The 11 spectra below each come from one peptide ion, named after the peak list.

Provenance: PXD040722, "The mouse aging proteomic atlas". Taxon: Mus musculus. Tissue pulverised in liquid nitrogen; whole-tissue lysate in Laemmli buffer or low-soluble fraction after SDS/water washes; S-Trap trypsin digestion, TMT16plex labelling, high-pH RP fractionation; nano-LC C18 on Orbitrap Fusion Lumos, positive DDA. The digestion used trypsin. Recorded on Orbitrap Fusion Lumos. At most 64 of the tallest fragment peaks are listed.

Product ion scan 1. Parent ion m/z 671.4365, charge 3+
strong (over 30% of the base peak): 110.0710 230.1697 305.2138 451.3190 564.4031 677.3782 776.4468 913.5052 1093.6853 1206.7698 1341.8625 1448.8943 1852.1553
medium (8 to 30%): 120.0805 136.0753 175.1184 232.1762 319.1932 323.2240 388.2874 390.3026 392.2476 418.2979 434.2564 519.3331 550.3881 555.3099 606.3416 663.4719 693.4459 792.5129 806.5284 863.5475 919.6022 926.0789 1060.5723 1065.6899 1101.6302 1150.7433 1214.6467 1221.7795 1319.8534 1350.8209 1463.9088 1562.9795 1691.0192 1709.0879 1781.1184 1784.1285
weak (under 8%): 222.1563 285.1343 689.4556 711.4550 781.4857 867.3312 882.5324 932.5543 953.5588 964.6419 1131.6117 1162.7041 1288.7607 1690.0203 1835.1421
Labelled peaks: 451.3190 (y1 +K(+304.21)) | 564.4031 (y2 +I) | 693.4459 (y3 +E) | 806.5284 (y4 +L) | 1162.7041 (y7 +NEL) | 418.2979 (b1 +(+304.21)-L) | 964.6419 (b3 +K(+304.21)N) | 1093.6853 (b4 +E) | 1206.7698 (b5 +L) | 1319.8534 (b6 +L) | 1448.8943 (b7 +E) | 781.4857 (b8++ +I) | 390.3026 (a1) | 1065.6899 (a4) | 305.2138 (intact tag)
Top hit: (+304.21)-LK(+304.21)NELLEIK(+304.21)
Certainty: 0.99
Bond coverage: 8 of 8
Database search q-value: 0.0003

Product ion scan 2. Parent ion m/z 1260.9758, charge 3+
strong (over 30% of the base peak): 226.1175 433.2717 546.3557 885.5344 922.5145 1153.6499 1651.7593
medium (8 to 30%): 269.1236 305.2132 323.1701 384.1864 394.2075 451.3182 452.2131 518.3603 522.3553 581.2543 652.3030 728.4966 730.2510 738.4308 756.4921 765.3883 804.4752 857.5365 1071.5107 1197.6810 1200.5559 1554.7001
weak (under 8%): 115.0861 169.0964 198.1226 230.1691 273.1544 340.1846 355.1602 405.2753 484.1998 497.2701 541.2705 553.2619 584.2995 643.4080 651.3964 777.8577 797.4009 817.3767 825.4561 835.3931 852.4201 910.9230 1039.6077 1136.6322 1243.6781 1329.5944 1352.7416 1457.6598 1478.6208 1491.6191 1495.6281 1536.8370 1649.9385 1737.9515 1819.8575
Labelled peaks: 451.3182 (y1 +K[+304.2071]) | 522.3553 (y2 +A) | 651.3964 (y3 +E) | 738.4308 (y4 +S) | 825.4561 (y5 +S) | 922.5145 (y6 +P) | 1071.5107 (y7 +C[+45.9877]) | 1200.5559 (y8 +E) | 1329.5944 (y9 +E) | 1457.6598 (y10 +Q) | 1554.7001 (y11 +P) | 777.8577 (y11++) | 1651.7593 (y12 +P) | 1819.8575 (y14 +PA) | 433.2717 (b1 +[+304.2071]-Q) | 546.3557 (b2 +L) | 643.4080 (b3 +P) | 756.4921 (b4 +L) | 885.5344 (b5 +E) | 1039.6077 (b7 +PG) | 1153.6499 (b8 +N) | 1536.8370 (b12) | 817.3767 (y12-H2O++) | 1136.6322 (b8-NH3) | 405.2753 (a1) | 518.3603 (a2) | 728.4966 (a4) | 857.5365 (a5) | 169.0964 (internal PA) | 198.1226 (internal PQ-CO) | 226.1175 (internal PQ) | 269.1236 (internal PGN) | 323.1701 (internal PQP) | 340.1846 (internal PLE) | 355.1602 (internal PQE) | 384.1864 (internal PTGQ) | 394.2075 (internal PQPA) | 452.2131 (internal PPQE) | 484.1998 (internal PQEE) | 497.2701 (internal PTGQI) | 581.2543 (internal PPQEE) | 584.2995 (internal PTGQIS) | 730.2510 (internal PPQEEC[+45.9877]) | 305.2132 (intact tag)
Top hit: [+304.2071]-QLPLEPGNPTGQISPQPAPPQEEC[+45.9877]PSSEAK[+304.2071]
Certainty: 0.90

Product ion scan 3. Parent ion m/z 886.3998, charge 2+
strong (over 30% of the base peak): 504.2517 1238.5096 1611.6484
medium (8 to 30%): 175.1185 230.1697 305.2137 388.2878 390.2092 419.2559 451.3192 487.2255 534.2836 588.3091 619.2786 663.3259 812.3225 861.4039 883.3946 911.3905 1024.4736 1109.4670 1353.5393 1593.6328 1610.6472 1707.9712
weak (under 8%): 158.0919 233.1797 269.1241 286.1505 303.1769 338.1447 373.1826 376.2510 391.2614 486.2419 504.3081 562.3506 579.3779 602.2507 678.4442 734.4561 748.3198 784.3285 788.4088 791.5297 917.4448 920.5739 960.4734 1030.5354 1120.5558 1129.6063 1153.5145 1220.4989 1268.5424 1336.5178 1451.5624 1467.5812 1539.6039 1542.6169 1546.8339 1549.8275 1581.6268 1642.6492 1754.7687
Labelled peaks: 175.1185 (y1 +R) | 303.1769 (y2 +Q) | 390.2092 (y3 +S) | 504.2517 (y4 +N) | 619.2786 (y5 +D) | 748.3198 (y6 +E) | 861.4039 (y7 +L) | 960.4734 (y8 +V) | 1109.4670 (y9 +C[+45.9877]) | 1238.5096 (y10 +E) | 1353.5393 (y11 +D) | 419.2559 (b1 +[+304.2071]-N) | 534.2836 (b2 +D) | 663.3259 (b3 +E) | 812.3225 (b4 +C[+45.9877]) | 911.3905 (b5 +V) | 1024.4736 (b6 +L) | 1153.5145 (b7 +E) | 1268.5424 (b8 +D) | 158.0919 (y1-NH3) | 286.1505 (y2-NH3) | 373.1826 (y3-NH3) | 486.2419 (y4-H2O) | 487.2255 (y4-NH3) | 602.2507 (y5-NH3) | 1220.4989 (y10-H2O) | 1336.5178 (y11-NH3) | 391.2614 (a1) | 784.3285 (a4) | 883.3946 (a5) | 305.2137 (intact tag)
Top hit: [+304.2071]-NDEC[+45.9877]VLEDNSQR
Certainty: 0.90

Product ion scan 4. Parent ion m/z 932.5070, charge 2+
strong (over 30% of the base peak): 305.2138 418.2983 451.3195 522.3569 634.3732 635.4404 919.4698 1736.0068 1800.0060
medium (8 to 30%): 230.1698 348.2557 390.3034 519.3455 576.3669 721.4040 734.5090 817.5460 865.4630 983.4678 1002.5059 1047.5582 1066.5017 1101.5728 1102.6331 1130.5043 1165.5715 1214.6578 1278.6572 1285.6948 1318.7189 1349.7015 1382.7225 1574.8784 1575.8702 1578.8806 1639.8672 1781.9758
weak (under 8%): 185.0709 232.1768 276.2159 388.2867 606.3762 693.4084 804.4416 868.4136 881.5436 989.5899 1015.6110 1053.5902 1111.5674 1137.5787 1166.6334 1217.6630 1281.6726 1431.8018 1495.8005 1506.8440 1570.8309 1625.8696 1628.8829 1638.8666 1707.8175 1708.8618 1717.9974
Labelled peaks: 451.3195 (y1 +K(+304.21)) | 522.3569 (y2 +A) | 635.4404 (y3 +L) | 734.5090 (y4 +V) | 881.5436 (y5 +M(+15.99)) | 418.2983 (b1 +(+304.21)-L) | 519.3455 (b2 +T) | 634.3732 (b3 +D) | 721.4040 (b4 +S) | 983.4678 (b6 +M(+15.99)D) | 1130.5043 (b7 +M(+15.99)) | 817.5460 (y5-CH4SO) | 1166.6334 (y8-CH4SO) | 1281.6726 (y9-CH4SO) | 1382.7225 (y10-CH4SO) | 804.4416 (b5-CH4SO) | 919.4698 (b6-CH4SO) | 1066.5017 (b7-CH4SO) | 1165.5715 (b8-CH4SO) | 1278.6572 (b9-CH4SO) | 1349.7015 (b10-CH4SO) | 390.3034 (a1) | 606.3762 (a3) | 693.4084 (a4) | 305.2138 (intact tag)
Top hit: (+304.21)-LTDSM(+15.99)DM(+15.99)VLAK(+304.21)
Certainty: 0.99
Bond coverage: 9 of 10
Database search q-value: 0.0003

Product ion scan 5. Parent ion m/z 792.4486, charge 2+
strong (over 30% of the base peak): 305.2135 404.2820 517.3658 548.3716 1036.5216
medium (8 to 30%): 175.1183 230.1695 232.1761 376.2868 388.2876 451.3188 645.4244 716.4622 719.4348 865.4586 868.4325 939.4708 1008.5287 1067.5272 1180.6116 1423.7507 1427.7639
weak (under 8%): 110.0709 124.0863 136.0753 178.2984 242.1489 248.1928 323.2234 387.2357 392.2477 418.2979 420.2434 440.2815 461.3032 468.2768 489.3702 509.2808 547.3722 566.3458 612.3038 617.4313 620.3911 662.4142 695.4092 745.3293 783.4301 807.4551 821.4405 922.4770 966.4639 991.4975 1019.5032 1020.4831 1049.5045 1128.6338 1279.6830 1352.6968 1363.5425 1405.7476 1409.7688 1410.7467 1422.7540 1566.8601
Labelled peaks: 451.3188 (y1 +K[+304.2071]) | 548.3716 (y2 +P) | 662.4142 (y3 +N) | 719.4348 (y4 +G) | 868.4325 (y5 +C[+45.9877]) | 939.4708 (y6 +A) | 1067.5272 (y7 +Q) | 1180.6116 (y8 +I) | 404.2820 (b1 +[+304.2071]-V) | 517.3658 (b2 +I) | 645.4244 (b3 +Q) | 716.4622 (b4 +A) | 865.4586 (b5 +C[+45.9877]) | 922.4770 (b6 +G) | 1036.5216 (b7 +N) | 1019.5032 (b7-NH3) | 376.2868 (a1) | 489.3702 (a2) | 617.4313 (a3) | 1008.5287 (a7) | 242.1489 (internal IQ) | 305.2135 (intact tag)
Top hit: [+304.2071]-VIQAC[+45.9877]GNPK[+304.2071]
Certainty: 0.90

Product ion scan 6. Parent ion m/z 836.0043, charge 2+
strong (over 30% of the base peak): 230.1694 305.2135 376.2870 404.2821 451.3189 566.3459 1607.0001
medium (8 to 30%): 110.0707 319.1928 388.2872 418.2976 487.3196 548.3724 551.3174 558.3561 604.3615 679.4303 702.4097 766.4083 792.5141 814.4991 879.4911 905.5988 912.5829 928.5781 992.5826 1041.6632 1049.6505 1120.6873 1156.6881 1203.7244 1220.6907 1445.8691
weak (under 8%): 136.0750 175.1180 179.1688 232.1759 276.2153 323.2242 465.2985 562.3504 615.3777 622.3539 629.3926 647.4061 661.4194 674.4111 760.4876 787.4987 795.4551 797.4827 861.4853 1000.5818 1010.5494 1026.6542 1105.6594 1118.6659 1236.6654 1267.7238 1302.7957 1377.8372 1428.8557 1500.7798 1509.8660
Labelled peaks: 451.3189 (y1 +K(+304.21)) | 566.3459 (y2 +D) | 679.4303 (y3 +L) | 792.5141 (y4 +L) | 905.5988 (y5 +L) | 1049.6505 (y7 +GS) | 1120.6873 (y8 +A) | 1267.7238 (y9 +M(+15.99)) | 404.2821 (b1 +(+304.21)-V) | 551.3174 (b2 +M(+15.99)) | 622.3539 (b3 +A) | 766.4083 (b5 +GS) | 879.4911 (b6 +L) | 992.5826 (b7 +L) | 1105.6594 (b8 +L) | 1220.6907 (b9 +D) | 661.4194 (y3-H2O) | 1203.7244 (y9-CH4SO) | 487.3196 (b2-CH4SO) | 558.3561 (b3-CH4SO) | 615.3777 (b4-CH4SO) | 702.4097 (b5-CH4SO) | 861.4853 (b6-H2O) | 928.5781 (b7-CH4SO) | 1041.6632 (b8-CH4SO) | 1156.6881 (b9-CH4SO) | 376.2870 (a1) | 305.2135 (intact tag)
Top hit: (+304.21)-VM(+15.99)AGSLLLDK(+304.21)
Certainty: 0.99
Bond coverage: 8 of 9
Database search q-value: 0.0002

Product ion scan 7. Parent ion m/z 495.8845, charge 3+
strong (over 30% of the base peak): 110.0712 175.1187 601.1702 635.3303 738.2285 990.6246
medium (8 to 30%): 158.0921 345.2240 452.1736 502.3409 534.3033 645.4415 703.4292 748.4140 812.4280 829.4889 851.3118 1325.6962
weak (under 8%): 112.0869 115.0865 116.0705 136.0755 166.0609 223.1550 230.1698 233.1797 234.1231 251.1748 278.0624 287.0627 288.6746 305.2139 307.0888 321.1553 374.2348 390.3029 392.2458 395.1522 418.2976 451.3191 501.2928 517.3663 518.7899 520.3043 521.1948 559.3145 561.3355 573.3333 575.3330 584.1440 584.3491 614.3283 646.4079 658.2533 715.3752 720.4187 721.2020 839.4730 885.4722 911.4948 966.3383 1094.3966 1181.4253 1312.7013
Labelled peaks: 175.1187 (y1 +R) | 395.1522 (y3 +AC[+45.9877]) | 452.1736 (y4 +G) | 601.1702 (y5 +C[+45.9877]) | 738.2285 (y6 +H) | 851.3118 (y7 +L) | 966.3383 (y8 +D) | 1094.3966 (y9 +Q) | 392.2458 (b1 +[+304.2071]-S) | 520.3043 (b2 +Q) | 635.3303 (b3 +D) | 748.4140 (b4 +L) | 885.4722 (b5 +H) | 158.0921 (y1-NH3) | 307.0888 (y2-NH3) | 584.1440 (y5-NH3) | 721.2020 (y6-NH3) | 720.4187 (a4) | 278.0624 (internal C[+45.9877]GA) | 287.0627 (internal HC[+45.9877]) | 110.0712 (H immonium) | 112.0869 (R-NH3 immonium) | 305.2139 (intact tag)
Top hit: [+304.2071]-SQDLHC[+45.9877]GAC[+45.9877]R
Certainty: 0.90

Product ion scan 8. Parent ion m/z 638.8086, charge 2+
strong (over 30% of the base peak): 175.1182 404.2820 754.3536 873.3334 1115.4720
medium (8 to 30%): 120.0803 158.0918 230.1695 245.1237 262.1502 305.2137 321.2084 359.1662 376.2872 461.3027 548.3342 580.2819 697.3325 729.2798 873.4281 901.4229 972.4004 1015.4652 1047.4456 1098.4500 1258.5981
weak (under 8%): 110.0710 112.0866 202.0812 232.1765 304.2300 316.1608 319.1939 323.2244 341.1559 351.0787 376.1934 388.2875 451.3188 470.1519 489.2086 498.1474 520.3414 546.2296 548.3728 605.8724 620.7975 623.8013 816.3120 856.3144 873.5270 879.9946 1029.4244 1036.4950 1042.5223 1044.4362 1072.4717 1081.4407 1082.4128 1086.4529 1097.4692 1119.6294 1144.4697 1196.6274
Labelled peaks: 175.1182 (y1 +R) | 262.1502 (y2 +S) | 376.1934 (y3 +N) | 580.2819 (y5 +GF) | 729.2798 (y6 +C[+45.9877]) | 816.3120 (y7 +S) | 873.3334 (y8 +G) | 404.2820 (b1 +[+304.2071]-V) | 461.3027 (b2 +G) | 548.3342 (b3 +S) | 697.3325 (b4 +C[+45.9877]) | 754.3536 (b5 +G) | 901.4229 (b6 +F) | 1015.4652 (b7 +N) | 158.0918 (y1-NH3) | 245.1237 (y2-NH3) | 359.1662 (y3-NH3) | 856.3144 (y8-NH3) | 376.2872 (a1) | 520.3414 (a3) | 873.4281 (a6) | 202.0812 (internal NS) | 351.0787 (internal GSC[+45.9877]G) | 112.0866 (R-NH3 immonium) | 120.0803 (F immonium) | 305.2137 (intact tag)
Top hit: [+304.2071]-VGSC[+45.9877]GFNSR
Certainty: 0.90

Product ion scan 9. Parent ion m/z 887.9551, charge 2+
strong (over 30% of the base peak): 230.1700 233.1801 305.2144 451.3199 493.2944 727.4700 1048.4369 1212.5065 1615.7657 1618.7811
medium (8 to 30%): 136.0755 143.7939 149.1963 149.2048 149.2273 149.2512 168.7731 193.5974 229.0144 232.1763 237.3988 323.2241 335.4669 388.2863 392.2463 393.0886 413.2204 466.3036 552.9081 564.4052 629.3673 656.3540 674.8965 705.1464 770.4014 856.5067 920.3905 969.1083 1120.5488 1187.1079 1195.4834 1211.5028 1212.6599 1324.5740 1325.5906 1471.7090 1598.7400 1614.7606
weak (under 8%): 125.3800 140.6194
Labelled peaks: 451.3199 (y1 +K[+304.2071]) | 564.4052 (y2 +I) | 727.4700 (y3 +Y) | 856.5067 (y4 +E) | 392.2463 (b1 +[+304.2071]-S) | 493.2944 (b2 +T) | 656.3540 (b3 +Y) | 770.4014 (b4 +N) | 1048.4369 (b6 +C[+45.9877]E) | 1211.5028 (b7 +Y) | 1324.5740 (b8 +I) | 393.0886 (internal NC[+45.9877]E) | 136.0755 (Y immonium) | 305.2144 (intact tag)
Top hit: [+304.2071]-STYNC[+45.9877]EYIK[+304.2071]
Certainty: 0.90

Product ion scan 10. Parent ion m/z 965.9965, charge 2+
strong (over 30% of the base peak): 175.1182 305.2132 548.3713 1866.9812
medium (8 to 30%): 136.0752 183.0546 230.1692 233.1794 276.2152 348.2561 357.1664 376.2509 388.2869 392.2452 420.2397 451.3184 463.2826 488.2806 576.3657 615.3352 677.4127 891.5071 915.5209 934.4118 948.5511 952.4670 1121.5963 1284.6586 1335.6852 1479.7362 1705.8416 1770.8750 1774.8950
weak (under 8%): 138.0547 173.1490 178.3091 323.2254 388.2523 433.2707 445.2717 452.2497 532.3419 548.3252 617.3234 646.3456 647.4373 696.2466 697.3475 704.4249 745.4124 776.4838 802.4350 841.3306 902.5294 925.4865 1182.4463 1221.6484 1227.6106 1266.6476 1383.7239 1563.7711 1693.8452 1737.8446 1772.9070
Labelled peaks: 175.1182 (y1 +R) | 488.2806 (y4 +ALE) | 617.3234 (y5 +E) | 952.4670 (y8 +YAT) | 1221.6484 (y11 +VGI) | 1335.6852 (y12 +N) | 1479.7362 (y14 +GS) | 452.2497 (b1 +(+304.21)-M(+15.99)) | 445.2717 (b2-CH4SO) | 646.3456 (b4-CH4SO) | 745.4124 (b5-CH4SO) | 802.4350 (b6-CH4SO) | 915.5209 (b7-CH4SO) | 136.0752 (Y immonium) | 305.2132 (intact tag)
Top hit: (+304.21)-M(+15.99)GSNVGIYATEALER
Certainty: 0.90
Bond coverage: 7 of 14
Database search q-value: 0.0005

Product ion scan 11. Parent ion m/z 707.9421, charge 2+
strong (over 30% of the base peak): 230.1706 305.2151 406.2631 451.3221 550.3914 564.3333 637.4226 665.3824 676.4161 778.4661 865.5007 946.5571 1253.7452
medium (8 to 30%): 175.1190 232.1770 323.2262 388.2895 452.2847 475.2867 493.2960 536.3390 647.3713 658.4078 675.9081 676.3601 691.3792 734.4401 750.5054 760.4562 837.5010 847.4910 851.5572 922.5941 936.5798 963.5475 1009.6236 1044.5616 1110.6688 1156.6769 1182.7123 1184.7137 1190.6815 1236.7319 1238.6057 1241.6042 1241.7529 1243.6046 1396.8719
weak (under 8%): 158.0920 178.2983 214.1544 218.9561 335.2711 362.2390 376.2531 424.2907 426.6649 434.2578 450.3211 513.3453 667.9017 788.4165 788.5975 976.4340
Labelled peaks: 451.3221 (y1 +K(+304.21)) | 550.3914 (y2 +V) | 637.4226 (y3 +S) | 750.5054 (y4 +L) | 851.5572 (y5 +T) | 922.5941 (y6 +A) | 1009.6236 (y7 +S) | 406.2631 (b1 +(+304.21)-T) | 493.2960 (b2 +S) | 564.3333 (b3 +A) | 665.3824 (b4 +T) | 778.4661 (b5 +L) | 865.5007 (b6 +S) | 475.2867 (b2-H2O) | 647.3713 (b4-H2O) | 760.4562 (b5-H2O) | 847.4910 (b6-H2O) | 946.5571 (b7-H2O) | 536.3390 (a3) | 837.5010 (a6) | 305.2151 (intact tag)
Top hit: (+304.21)-TSATLSVK(+304.21)
Certainty: 0.99
Bond coverage: 7 of 7
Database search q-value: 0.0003